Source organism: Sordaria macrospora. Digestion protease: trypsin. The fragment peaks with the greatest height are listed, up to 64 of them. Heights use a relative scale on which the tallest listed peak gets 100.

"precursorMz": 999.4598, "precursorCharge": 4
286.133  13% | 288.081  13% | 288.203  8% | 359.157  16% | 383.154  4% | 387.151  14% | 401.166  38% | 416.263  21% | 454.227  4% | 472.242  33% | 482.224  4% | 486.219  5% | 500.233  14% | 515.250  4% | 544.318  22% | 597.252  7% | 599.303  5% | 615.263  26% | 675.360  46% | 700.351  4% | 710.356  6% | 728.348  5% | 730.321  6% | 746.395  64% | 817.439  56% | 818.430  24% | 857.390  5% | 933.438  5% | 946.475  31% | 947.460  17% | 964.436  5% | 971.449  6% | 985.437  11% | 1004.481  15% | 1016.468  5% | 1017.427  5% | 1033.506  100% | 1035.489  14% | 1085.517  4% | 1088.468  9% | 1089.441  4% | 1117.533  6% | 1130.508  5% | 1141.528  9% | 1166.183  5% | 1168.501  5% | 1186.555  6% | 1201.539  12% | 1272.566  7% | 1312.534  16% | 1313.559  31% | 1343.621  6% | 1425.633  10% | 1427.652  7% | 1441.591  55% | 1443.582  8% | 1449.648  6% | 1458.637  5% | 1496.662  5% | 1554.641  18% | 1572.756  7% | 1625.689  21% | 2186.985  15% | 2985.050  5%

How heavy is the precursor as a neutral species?
3993.810 Da, the result of (m/z minus 1.00728) times 4.

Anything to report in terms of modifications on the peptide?
Yes, as follows: glutathionylation on C26.

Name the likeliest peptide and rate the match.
{"LGDDVDLEQIAAETHGYVGSDIAALC(+305.07)SEAAMQQIR": 0.90}

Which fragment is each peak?
288.20 = y2; 416.26 = y3; 544.32 = y4; 675.36 = y5; 746.40 = y6; 817.44 = y7; 946.48 = y8; 1033.51 = y9; 1441.59 = y10; 1554.64 = y11; 1625.69 = y12; 401.17 = b4; 500.23 = b5; 615.26 = b6; 728.35 = b7; 857.39 = b8; 985.44 = b9; 1016.47 = y9-17; 1496.66 = y26-18^2; 383.15 = b4-18; 482.22 = b5-18; 597.25 = b6-18; 1141.53 = b22-17^2; 472.24 = a5; 700.35 = a7; 288.08 = internal GDD; 359.16 = internal VGSD; 387.15 = internal GDDV; 486.22 = internal DLEQ

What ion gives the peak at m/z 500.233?
The m/z 500.233 peak is b5, meaning the first 5 residues (LGDDV), charge 1+.